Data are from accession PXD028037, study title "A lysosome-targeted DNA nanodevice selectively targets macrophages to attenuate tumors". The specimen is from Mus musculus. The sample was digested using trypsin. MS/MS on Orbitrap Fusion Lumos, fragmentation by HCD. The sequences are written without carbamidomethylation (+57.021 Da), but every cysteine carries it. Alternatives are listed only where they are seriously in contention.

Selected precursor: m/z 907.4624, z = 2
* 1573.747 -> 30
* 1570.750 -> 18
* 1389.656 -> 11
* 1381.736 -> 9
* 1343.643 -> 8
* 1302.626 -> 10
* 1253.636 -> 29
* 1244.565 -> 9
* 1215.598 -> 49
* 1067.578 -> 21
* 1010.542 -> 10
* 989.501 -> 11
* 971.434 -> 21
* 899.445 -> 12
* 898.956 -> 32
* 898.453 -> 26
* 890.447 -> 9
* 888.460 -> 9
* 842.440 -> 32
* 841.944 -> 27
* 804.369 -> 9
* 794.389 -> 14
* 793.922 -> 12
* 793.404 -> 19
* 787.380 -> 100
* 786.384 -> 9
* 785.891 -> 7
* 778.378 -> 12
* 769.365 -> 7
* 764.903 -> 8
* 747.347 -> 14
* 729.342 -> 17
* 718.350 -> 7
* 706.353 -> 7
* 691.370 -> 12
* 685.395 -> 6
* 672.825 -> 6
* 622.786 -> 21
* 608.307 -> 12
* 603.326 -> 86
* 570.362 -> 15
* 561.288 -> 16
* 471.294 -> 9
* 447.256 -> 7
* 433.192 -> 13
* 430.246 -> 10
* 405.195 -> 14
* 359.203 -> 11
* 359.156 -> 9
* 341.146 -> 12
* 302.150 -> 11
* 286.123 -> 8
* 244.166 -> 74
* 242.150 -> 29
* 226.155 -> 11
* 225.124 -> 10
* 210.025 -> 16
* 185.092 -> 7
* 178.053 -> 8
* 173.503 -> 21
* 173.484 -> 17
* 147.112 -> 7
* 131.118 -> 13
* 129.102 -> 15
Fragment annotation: {"147.112": "y1", "244.166": "y2", "471.294": "y4", "570.362": "y5", "685.395": "y6", "1010.542": "y9", "1067.578": "y10", "1253.636": "y12", "1381.736": "y13", "691.370": "y13 2+", "764.903": "y14 2+", "793.404": "y15 2+", "841.944": "y16 2+", "286.123": "b3", "433.192": "b4", "561.288": "b5", "747.347": "b7", "804.369": "b8", "1244.565": "b12", "622.786": "b12 2+", "1343.643": "b13", "729.342": "b14 2+", "1570.750": "b15", "785.891": "b15 2+", "129.102": "y1-H2O", "226.155": "y2-H2O", "405.195": "a4", "898.453": "parent-H2O 2+", "898.956": "parent-NH3 2+", "302.150": "internal PGF", "341.146": "internal GEGP", "430.246": "internal PGFK", "842.440": "y16 2+ isotope"}
Shortlist:
1. MPGFKGEGPEVDVNLPK, 0.99
Modifications: none
Chemical formula: C81H128N20O25S
Calculated mass: 1812.9080 Da
Intensity explained: 49%
Cleavages seen: 13 of 16
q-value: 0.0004
From protein: AHNAK nucleoprotein (Ahnak, E9Q616)
Observed mass: 1812.910 Da
Order not fixed by the main ion series: G6-E7, P9-V11